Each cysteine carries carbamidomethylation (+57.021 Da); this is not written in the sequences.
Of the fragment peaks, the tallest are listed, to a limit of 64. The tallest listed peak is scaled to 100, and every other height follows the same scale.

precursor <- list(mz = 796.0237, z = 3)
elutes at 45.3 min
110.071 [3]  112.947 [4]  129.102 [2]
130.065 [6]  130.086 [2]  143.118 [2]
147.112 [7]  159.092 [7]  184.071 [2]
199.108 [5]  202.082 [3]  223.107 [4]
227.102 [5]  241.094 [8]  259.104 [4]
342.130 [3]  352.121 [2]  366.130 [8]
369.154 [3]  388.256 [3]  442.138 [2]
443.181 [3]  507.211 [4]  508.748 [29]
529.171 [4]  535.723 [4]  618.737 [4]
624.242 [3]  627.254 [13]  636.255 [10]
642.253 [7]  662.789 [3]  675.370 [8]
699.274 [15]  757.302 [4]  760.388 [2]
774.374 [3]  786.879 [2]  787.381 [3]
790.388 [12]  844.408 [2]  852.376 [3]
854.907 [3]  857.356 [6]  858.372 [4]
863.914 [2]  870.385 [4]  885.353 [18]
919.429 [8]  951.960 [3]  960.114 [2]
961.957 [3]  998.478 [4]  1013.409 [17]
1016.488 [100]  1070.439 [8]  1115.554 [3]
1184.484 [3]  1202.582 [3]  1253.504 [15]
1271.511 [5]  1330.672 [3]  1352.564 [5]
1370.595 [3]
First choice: (ac)-M(ox)DHSLGWQGNSVPEDGTEAGIK, 0.99
PTMs: acetylation on the N-terminus and oxidation on M1 | Precursor error: -2.1 ppm | Explained intensity: 84% | Bond coverage: 15 of 21 | Source protein: Septin-4 (Septin4, P28661) | Residues: 1-22 | Measured neutral mass: 2385.049 Da | Residues the ladder does not order: M1-H3, G16-E18, A19-I21
Fragment annotation: 147.112 y1; 388.256 y4; 675.370 y7; 790.388 y8; 919.429 y9; 1016.488 y10; 508.748 y10^2+; 1115.554 y11; 1202.582 y12; 844.408 y16^2+; 442.138 b3; 529.171 b4; 642.253 b5; 699.274 b6; 885.353 b7; 443.181 b7^2+; 1013.409 b8; 507.211 b8^2+; 1070.439 b9; 535.723 b9^2+; 1184.484 b10; 1271.511 b11; 636.255 b11^2+; 1370.595 b12; 129.102 y1-18; 130.086 y1-17; 998.478 y10-18; 863.914 y17-18^2+; 624.242 b5-18; 1253.504 b11-18; 627.254 b11-18^2+; 1352.564 b12-18; 857.356 a7; 184.071 NS-18 internal; 199.108 PE-28 internal; 202.082 NS internal; 227.102 PE internal; 241.094 GNS-18 internal; 259.104 GNS internal; 342.130 PED internal; 110.071 imm(H); 159.092 imm(W)

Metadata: Organisms in this study: Homo sapiens and Mus musculus. Sample details: strain: C57BL/6; material: cerebellum; genotype: Sacs knockout; extract: whole tissue lysate (8 M urea); method: Orbitrap Exploris 480. The digesting enzyme was trypsin. Fragmentation used: HCD.